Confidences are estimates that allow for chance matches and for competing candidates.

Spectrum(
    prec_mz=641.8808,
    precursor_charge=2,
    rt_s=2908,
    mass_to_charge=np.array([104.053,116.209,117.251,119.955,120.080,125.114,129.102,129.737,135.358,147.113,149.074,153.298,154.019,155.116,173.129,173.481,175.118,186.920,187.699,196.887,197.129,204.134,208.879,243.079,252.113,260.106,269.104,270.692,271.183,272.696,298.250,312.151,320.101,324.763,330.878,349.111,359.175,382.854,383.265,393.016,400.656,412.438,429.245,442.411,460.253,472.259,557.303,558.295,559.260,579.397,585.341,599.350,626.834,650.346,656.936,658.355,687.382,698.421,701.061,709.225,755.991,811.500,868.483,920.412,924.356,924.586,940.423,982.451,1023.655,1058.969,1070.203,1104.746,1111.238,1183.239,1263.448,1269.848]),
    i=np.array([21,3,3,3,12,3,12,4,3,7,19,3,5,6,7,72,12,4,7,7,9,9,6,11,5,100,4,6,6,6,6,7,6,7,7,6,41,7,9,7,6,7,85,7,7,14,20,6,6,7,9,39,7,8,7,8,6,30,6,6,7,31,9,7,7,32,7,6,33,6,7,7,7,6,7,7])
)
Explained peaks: 147.113 -> y1+ +K, 204.134 -> y2+ +G, 429.245 -> y5+ +PGA, 599.350 -> y7+ +GL, 698.421 -> y8+ +V, 811.500 -> y9+ +L, 924.586 -> y10+ +I, 1023.655 -> y11+ +V, 260.106 -> b2+ +MQ, 359.175 -> b3+ +V, 472.259 -> b4+ +I, 585.341 -> b5+ +L, 129.102 -> y1-H2O+, 243.079 -> b2-NH3+, 383.265 -> internal ILVG, 104.053 -> M immonium
Peptide candidates: {"MQVILVGLPGAGK": "almost certain, 99%"}
Modified residues: none | Elemental formula: C58H103N15O15S | Monoisotopic mass: 1281.7479 Da | Explained intensity: 51% | Cleavages seen: 8 of 12 | Source protein: Adenylate kinase (adk, T0D2X0) | Stretches of unproven order: M1-Q2, G7-L8, P9-A11

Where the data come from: This sample is of Alicyclobacillus acidoterrestris origin. The study asks how the juice-spoilage bacterium Alicyclobacillus acidoterrestris responds to acid stress at the level of protein phosphorylation. Log-phase cells were moved into medium at pH 2.0, 2.5, 3.0 or 4.0 (control) for 20 or 60 minutes and analysed by quantitative phosphoproteomics. Digestion: trypsin. Instrument: Q Exactive HF (fragmentation by HCD).